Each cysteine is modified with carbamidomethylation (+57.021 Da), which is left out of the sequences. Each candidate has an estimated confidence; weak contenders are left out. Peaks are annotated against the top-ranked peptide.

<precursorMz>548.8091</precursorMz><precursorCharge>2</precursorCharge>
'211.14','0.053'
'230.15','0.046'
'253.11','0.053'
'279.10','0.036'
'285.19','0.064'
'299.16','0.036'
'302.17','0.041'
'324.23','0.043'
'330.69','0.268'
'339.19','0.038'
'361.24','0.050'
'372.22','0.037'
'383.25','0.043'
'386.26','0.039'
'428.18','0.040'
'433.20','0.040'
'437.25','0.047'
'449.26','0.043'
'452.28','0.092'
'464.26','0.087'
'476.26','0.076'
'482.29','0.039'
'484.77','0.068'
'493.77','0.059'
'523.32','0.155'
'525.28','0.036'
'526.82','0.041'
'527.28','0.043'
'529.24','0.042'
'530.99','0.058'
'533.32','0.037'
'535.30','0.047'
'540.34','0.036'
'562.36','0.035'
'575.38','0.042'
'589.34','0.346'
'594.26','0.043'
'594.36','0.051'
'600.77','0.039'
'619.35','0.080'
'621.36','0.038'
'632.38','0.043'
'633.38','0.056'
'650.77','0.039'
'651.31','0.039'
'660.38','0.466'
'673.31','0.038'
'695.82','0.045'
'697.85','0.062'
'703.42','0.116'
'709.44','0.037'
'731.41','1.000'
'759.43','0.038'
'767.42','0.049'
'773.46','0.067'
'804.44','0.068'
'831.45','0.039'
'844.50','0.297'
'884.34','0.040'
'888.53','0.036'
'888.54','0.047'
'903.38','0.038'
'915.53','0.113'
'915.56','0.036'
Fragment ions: {"y2": 253.11, "y6": 621.36, "y9": 888.53, "b5": 476.26, "b6": 589.34, "b7": 660.38, "b7 2+": 330.69, "b8": 731.41, "b9": 844.50, "b10": 915.53, "b10-H2O 2+": 449.26, "a7": 632.38, "a8": 703.42, "internal PGLIAA": 523.32}
Candidate peptides:
1. HAPGLIAALAY: confident
Modifications: none | Elemental formula: C52H81N13O13 | Mass error: -3.7 ppm | Intensity explained: 56% | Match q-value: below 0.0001 | Protein: BRO1 domain-containing protein BROX (BROX, Q5VW32) | Residues: 204-214 | Termini: one end was not made by the enzyme | Residues the ladder does not order: H1-A2, P3-L5

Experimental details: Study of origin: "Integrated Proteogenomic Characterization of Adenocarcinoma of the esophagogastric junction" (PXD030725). The material is from Homo sapiens. Experimental condition: material: esophagogastric junction tissue. Digest: trypsin. Which instrument? autoflex.